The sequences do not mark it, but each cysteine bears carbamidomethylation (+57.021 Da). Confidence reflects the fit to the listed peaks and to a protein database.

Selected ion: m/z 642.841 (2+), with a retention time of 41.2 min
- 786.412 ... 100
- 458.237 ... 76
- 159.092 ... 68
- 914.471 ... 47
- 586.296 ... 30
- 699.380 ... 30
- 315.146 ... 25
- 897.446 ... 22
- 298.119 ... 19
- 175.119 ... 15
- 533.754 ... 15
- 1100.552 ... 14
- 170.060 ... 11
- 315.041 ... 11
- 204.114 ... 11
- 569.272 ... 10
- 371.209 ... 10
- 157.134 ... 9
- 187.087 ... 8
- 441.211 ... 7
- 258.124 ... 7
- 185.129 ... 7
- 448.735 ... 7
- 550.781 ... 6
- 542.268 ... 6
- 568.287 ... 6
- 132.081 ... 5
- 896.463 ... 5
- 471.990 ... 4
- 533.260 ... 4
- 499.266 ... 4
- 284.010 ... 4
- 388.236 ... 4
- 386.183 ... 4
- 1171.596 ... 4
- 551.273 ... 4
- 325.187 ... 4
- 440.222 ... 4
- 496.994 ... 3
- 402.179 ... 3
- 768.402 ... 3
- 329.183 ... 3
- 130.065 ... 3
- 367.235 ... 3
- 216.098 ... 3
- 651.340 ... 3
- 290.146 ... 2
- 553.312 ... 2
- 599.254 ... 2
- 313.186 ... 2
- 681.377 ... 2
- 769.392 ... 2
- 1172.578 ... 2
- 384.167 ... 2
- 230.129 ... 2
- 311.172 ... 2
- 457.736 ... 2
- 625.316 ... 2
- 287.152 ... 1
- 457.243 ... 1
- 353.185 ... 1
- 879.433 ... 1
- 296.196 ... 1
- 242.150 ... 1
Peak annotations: 175.119 = y1; 290.146 = y2; 458.237 = y4; 786.412 = y7; 914.471 = y8; 457.736 = y8++; 1100.552 = y9; 550.781 = y9++; 1171.596 = y10; 185.129 = b2; 371.209 = b3; 499.266 = b4; 586.296 = b5; 699.380 = b6; 440.222 = y4-H2O; 441.211 = y4-NH3; 768.402 = y7-H2O; 769.392 = y7-NH3; 896.463 = y8-H2O; 897.446 = y8-NH3; 448.735 = y8-H2O++; 542.268 = y9-NH3++; 568.287 = b5-H2O; 569.272 = b5-NH3; 681.377 = b6-H2O; 157.134 = a2; 216.098 = internal-QS; 230.129 = internal-AW-CO; 242.150 = internal-LQ; 258.124 = internal-AW; 287.152 = internal-WQ-CO; 311.172 = internal-QSL-H2O; 315.146 = internal-WQ; 329.183 = internal-QSL; 384.167 = internal-WQS-H2O; 386.183 = internal-AWQ; 402.179 = internal-WQS; 457.243 = internal-QSLQ; 159.092 = imm(W)
Candidates, best first:
  LAWQSLQPADR | 99%
Mods: none
Chemical formula: C57H89N17O17
Calculated mass: 1283.6622 Da
Backbone bonds with an ion: 9 of 10
Precursor neutral mass: 1283.667 Da
Residues whose order the peaks leave open: P8-A9

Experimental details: In terms of species, the sample is from Homo sapiens. Acquired with HCD fragmentation.